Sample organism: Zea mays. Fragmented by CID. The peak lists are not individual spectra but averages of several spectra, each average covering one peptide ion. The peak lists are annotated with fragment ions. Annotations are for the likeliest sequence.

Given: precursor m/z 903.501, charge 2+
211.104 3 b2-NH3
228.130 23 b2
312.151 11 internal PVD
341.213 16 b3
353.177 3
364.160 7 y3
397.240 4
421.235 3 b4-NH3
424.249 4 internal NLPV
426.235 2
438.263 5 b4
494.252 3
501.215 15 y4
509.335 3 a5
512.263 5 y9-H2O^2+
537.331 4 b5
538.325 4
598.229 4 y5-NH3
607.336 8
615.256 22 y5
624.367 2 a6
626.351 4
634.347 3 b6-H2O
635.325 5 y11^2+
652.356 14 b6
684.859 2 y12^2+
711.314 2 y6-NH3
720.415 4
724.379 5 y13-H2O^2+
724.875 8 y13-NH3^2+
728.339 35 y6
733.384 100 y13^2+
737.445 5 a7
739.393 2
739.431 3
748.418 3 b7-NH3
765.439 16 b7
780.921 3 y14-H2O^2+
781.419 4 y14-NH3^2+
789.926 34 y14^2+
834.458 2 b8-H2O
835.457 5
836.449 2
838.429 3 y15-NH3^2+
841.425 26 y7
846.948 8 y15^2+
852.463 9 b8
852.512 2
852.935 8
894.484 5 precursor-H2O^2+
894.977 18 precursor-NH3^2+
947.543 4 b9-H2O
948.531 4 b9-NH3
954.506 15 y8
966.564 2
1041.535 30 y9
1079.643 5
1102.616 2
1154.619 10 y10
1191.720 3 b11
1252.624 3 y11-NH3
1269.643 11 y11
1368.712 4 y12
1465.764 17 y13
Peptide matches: {"LNLPVDLSLILNHC[Carbamidomethyl]GK": "99%"}
Matched intensity: 89% | Cleavages seen: 13 of 15 | Order not shown by the fragments: C14-K16